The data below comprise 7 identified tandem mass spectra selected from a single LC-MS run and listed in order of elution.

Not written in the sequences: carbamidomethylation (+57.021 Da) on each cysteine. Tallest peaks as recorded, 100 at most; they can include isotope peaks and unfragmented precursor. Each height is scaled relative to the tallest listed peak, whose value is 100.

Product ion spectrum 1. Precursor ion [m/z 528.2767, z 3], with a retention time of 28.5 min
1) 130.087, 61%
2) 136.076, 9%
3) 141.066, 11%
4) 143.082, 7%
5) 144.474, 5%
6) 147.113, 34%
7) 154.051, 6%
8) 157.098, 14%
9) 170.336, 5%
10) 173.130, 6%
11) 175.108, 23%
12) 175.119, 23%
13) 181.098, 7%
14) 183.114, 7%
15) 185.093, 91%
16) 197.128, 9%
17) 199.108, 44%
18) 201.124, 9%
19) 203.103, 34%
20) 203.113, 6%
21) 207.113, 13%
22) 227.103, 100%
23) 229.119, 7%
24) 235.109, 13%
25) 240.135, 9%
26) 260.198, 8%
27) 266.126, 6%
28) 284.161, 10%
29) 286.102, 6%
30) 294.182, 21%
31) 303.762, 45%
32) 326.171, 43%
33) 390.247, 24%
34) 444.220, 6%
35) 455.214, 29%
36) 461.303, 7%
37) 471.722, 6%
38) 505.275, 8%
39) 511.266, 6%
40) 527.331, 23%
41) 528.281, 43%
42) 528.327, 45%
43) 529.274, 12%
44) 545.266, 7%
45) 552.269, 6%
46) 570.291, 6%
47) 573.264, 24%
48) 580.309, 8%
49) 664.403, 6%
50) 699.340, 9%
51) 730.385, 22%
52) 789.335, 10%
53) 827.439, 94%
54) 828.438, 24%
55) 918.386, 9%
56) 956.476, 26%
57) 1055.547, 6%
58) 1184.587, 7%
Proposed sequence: TTVPEVEPPQDSRK
Conf.: confident
Peak assignments:
- 130.087: y1-NH3
- 147.113: y1
- 173.130: TV-CO internal
- 175.108: a2
- 183.114: TV-H2O internal
- 185.093: b2-H2O
- 197.128: VP internal
- 199.108: PE-CO internal
- 201.124: TV internal
- 203.103: b2
- 227.103: PE internal
- 229.119: EV internal
- 284.161: b3-H2O
- 326.171: VPE internal
- 390.247: y3
- 455.214: PEVE internal
- 505.275: y4
- 552.269: PEVEP internal
- 730.385: y6
- 827.439: y7
- 828.438: y7 isotope
- 956.476: y8
- 1055.547: y9
- 1184.587: y10

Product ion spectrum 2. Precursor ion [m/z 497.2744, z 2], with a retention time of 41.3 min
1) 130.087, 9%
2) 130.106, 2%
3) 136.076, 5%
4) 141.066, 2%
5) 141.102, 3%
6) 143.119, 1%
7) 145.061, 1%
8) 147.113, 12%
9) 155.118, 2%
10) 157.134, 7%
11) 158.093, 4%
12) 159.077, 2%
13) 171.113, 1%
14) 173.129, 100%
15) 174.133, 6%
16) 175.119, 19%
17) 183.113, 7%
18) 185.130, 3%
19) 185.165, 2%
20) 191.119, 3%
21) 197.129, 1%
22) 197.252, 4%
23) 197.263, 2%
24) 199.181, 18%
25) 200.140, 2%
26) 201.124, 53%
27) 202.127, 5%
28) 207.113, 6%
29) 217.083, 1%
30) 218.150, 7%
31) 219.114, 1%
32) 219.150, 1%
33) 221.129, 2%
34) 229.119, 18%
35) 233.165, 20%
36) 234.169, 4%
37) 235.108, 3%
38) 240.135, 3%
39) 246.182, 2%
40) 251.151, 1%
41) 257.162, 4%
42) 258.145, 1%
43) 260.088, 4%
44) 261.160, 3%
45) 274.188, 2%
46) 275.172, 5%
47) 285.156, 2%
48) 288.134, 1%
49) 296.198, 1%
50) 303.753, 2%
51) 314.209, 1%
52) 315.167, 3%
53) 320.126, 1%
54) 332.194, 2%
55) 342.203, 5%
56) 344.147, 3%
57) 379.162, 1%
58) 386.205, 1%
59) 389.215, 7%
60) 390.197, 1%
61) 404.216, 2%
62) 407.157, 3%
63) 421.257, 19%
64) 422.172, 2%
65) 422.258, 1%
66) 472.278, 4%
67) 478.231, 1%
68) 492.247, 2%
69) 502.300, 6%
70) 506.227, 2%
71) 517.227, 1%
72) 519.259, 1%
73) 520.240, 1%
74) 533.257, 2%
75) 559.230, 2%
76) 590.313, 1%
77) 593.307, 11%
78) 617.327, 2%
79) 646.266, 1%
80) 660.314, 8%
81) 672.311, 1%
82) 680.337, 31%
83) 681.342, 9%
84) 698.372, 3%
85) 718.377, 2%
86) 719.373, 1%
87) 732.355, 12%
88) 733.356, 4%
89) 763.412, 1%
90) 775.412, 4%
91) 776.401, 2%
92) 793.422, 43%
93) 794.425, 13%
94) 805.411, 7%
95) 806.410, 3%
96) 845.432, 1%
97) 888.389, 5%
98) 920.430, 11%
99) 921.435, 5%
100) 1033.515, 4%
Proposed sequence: TVLSGDFVR
Conf.: confident
Peak assignments:
- 145.061: SG internal
- 158.093: y1-NH3
- 173.129: a2
- 174.133: a2 isotope
- 175.119: y1
- 183.113: b2-H2O
- 201.124: b2
- 202.127: b2 isotope
- 240.135: LSG-H2O internal
- 257.162: y2-NH3
- 258.145: LSG internal
- 260.088: SGD internal
- 274.188: y2
- 296.198: b3-H2O
- 314.209: b3
- 320.126: GDF internal
- 407.157: SGDF internal
- 421.257: y3
- 422.258: y3 isotope
- 519.259: y4-NH3
- 593.307: y5
- 680.337: y6
- 681.342: y6 isotope
- 775.412: y7-H2O
- 776.401: y7-NH3
- 793.422: y7
- 794.425: y7 isotope
Probably co-isolated: ILDLIDSGKEEGAK, charge 3, m/z 496.61; its peaks: y1 147.113, y2 218.150, y3 275.172, b3 342.203, y4 404.216, y5 533.257, y7 718.377, y8 805.411, y9 920.430, y10 1033.515

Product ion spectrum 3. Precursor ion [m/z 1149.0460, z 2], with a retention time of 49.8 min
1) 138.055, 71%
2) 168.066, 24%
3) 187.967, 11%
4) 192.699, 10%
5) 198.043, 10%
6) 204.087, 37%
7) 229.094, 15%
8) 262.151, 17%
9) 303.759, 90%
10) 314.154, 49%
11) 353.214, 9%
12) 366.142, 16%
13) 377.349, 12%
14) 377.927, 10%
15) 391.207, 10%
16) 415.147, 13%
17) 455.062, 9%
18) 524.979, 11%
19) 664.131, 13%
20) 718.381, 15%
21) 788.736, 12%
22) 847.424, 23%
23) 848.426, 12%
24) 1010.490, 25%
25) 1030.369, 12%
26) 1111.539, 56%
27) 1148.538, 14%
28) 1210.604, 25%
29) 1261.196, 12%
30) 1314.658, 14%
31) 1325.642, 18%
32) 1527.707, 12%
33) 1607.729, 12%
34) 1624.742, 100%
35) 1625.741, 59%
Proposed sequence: ISMINNPSDDVTYENTQISR
Conf.: probable
Peak assignments:
- 229.094: NN internal
- 262.151: y2
- 314.154: b3-H2O
- 415.147: PSDD internal
- 718.381: y6
- 847.424: y7
- 848.426: y7 isotope
- 1010.490: y8
- 1111.539: y9
- 1210.604: y10
- 1325.642: y11
- 1527.707: y13
- 1607.729: y14-NH3
- 1624.742: y14
- 1625.741: y14 isotope

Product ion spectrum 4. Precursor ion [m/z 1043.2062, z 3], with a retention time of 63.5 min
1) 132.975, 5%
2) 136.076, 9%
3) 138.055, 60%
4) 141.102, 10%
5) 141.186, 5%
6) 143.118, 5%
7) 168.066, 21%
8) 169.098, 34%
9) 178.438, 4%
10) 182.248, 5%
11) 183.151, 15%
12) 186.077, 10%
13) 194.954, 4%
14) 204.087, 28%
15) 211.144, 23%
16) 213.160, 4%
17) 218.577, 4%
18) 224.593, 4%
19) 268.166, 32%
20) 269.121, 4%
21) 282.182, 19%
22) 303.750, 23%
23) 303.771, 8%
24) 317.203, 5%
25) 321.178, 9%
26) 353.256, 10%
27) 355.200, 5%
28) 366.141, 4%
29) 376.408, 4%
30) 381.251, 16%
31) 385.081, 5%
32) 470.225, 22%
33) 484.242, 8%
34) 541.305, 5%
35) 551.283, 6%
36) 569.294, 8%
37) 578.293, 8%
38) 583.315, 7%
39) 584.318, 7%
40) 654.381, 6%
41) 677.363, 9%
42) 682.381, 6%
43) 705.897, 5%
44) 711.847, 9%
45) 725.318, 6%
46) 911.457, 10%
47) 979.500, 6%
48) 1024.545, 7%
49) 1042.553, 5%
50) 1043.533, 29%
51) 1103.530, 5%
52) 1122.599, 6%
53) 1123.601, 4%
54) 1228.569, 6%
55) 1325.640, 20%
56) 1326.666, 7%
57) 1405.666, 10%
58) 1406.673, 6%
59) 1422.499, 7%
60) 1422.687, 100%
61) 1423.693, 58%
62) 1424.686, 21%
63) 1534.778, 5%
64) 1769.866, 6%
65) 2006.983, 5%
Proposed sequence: IPAVSDVPTELHVSFLPPSQNSNTLYSSK
Conf.: probable
Peak assignments:
- 136.076: immonium Y
- 183.151: a2
- 211.144: b2
- 268.166: PAV internal
- 282.182: b3
- 321.178: y3
- 353.256: a4
- 355.200: PAVS internal
- 381.251: b4
- 470.225: PAVSD internal
- 484.242: y4
- 569.294: PAVSDV internal
- 578.293: PTELH internal
- 583.315: b6
- 654.381: a7
- 677.363: PTELHV internal
- 682.381: b7
- 711.847: y13²⁺
- 1122.599: b11
- 1123.601: b11 isotope
- 1228.569: y11
- 1325.640: y12
- 1405.666: y13-NH3
- 1406.673: y13-NH3 isotope
- 1422.687: y13
- 1423.693: y13 isotope
- 1424.686: y13 2nd isotope
- 1769.866: y16

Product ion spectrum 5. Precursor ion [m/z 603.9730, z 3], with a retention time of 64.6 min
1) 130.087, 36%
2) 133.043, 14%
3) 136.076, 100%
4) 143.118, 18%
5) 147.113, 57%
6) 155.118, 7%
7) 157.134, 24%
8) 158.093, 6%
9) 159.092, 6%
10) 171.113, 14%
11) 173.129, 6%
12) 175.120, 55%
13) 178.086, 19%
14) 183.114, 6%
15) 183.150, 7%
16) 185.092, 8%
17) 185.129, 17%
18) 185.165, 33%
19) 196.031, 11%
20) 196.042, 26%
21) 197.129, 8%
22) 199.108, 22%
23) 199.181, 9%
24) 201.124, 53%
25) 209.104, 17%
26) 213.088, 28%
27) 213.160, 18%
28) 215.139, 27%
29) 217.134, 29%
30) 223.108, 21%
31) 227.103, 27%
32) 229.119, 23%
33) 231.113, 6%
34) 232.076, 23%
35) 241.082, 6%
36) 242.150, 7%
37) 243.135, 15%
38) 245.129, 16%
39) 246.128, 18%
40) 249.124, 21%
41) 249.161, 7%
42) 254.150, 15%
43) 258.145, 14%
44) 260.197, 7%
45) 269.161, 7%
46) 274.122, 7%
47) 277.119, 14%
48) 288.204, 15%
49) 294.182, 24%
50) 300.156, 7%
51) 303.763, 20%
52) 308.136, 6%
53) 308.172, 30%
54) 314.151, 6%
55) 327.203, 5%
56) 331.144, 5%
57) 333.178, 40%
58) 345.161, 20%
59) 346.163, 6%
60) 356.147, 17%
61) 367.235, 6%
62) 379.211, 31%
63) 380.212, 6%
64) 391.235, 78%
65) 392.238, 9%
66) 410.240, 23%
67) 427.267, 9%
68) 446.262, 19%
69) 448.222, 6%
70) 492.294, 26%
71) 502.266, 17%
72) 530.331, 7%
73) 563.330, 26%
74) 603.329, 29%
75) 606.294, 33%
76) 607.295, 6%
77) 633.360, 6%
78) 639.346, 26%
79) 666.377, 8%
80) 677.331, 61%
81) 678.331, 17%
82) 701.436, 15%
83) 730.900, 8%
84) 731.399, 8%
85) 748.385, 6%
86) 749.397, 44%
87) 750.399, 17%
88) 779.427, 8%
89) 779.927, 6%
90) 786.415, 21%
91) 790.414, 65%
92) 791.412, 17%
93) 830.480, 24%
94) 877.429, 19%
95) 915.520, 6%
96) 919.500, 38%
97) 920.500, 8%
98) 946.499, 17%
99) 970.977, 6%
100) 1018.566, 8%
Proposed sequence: KIANPDFFEDLEPFK
Conf.: confident
Peak assignments:
- 130.087: y1-NH3
- 147.113: y1
- 254.150: b5-NH3²⁺
- 294.182: y2
- 391.235: y3
- 392.238: y3 isotope
- 410.240: b4-NH3
- 427.267: b4
- 502.266: y4-H2O
- 633.360: y5
- 639.346: b6
- 748.385: y6
- 786.415: b7
- 877.429: y7
Probably co-isolated: VAHALAEGLGVIACIGEK, charge 3, m/z 603.33; its peaks: b2 171.113, b3 308.172, y3 333.178, b4 379.211, y4 446.262, b5 492.294, b6 563.330, y5 606.294, y6 677.331, b8 749.397, y7 790.414, b10 919.500, y9 946.499, b11 1018.566

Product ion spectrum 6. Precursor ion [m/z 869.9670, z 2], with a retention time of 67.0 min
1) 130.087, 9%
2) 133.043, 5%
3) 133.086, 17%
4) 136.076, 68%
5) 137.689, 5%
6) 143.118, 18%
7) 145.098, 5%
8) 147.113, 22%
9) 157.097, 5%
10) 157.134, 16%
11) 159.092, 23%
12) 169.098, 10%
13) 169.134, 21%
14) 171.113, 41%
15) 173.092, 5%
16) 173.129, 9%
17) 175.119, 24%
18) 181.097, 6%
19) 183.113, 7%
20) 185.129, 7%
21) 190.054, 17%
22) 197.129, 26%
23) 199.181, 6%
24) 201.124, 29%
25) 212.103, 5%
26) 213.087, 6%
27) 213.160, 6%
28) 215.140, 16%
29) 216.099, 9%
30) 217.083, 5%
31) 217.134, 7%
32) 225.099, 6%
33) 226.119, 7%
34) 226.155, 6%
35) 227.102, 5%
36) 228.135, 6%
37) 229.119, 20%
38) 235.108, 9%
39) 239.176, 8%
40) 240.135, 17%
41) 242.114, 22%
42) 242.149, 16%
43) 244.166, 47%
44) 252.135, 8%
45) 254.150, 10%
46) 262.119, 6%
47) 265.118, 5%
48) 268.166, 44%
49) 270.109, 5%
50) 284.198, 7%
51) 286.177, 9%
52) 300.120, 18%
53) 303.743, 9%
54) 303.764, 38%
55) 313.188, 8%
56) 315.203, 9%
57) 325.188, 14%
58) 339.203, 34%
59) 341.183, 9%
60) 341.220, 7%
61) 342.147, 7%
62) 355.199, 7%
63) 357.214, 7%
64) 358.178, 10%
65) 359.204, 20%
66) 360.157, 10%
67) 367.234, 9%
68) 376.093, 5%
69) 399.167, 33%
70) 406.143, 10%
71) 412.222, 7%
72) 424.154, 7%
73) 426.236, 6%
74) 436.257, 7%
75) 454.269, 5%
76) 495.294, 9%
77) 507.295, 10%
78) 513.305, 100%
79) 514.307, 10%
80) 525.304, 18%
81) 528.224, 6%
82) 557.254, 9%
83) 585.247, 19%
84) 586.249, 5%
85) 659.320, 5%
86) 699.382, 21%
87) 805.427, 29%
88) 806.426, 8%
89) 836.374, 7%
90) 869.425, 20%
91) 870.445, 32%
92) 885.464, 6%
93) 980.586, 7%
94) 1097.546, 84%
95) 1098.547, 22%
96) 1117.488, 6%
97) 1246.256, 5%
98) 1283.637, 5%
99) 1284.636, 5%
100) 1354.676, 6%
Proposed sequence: VALTASVPDWWPTAPK
Conf.: confident
Peak assignments:
- 130.087: y1-NH3
- 143.118: a2
- 147.113: y1
- 159.092: immonium W
- 171.113: b2
- 226.155: y2-H2O
- 244.166: y2
- 268.166: ALT-H2O internal
- 284.198: b3
- 286.177: ALT internal
- 315.203: y3
- 355.199: ASVP internal
- 357.214: ALTA internal
- 367.234: b4-H2O
- 399.167: PDW internal
- 495.294: y5-H2O
- 513.305: y5
- 514.307: y5 isotope
- 525.304: b6-H2O
- 585.247: PDWW internal
- 586.249: PDWW internal isotope
- 699.382: y6
- 885.464: y7
- 1097.546: y9
- 1098.547: y9 isotope
- 1283.637: y11
- 1284.636: y11 isotope
- 1354.676: y12

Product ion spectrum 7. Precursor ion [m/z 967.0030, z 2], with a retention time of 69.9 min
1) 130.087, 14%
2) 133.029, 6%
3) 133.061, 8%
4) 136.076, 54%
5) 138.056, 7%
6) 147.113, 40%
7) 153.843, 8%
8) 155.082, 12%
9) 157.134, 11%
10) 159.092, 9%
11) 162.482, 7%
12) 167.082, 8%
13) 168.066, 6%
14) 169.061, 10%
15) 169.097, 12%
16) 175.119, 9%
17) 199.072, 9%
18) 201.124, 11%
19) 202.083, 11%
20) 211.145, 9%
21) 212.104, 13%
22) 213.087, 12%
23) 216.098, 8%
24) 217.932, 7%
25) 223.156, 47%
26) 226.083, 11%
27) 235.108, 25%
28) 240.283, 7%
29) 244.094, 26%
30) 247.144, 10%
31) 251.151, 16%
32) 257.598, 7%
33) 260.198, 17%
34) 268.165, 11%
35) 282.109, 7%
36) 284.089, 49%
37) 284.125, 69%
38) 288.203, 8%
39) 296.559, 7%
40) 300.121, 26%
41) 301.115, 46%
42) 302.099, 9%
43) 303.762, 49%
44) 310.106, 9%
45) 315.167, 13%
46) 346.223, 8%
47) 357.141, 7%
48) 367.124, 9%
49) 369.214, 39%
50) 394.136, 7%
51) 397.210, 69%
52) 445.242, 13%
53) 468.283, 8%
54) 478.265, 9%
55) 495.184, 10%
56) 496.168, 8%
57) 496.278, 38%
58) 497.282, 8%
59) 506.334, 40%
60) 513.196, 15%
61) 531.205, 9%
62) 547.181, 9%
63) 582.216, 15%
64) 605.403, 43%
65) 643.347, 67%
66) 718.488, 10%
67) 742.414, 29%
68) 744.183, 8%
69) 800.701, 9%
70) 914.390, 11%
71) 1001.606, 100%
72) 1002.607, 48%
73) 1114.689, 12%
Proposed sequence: EGDQTSSNIPADIVFVLK
Conf.: confident
Peak assignments:
- 130.087: y1-NH3
- 147.113: y1
- 169.061: b2-H2O
- 260.198: y2
- 284.089: b3-H2O
- 284.125: PAD internal
- 301.115: GDQ internal
- 302.099: b3
- 315.167: SNI internal
- 397.210: IPAD internal
- 496.278: PADIV internal
- 497.282: PADIV internal isotope
- 506.334: y4
- 513.196: b5-H2O
- 531.205: b5
- 605.403: y5
- 643.347: PADIVF internal
- 718.488: y6
- 914.390: b9-H2O
- 1001.606: y9
- 1002.607: y9 isotope
- 1114.689: y10

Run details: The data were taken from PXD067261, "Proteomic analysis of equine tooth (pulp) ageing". Taxonomy: Equus caballus. Label-free proteomics of horse cheek tooth dental pulp to characterise protein changes with ageing and dental disease. Teeth came from mature adult, old healthy and diseased (apical infection) horses, with old healthy teeth as age-matched controls for disease. nanoLC C18 90-min gradient, Q Exactive HF data-dependent top-16 HCD, label-free quantification. Recorded for this sample: material: dental pulp of cheek tooth; extract: guanidine hydrochloride extract. The protein sample was treated with trypsin for digestion. Instrument: Q Exactive HF.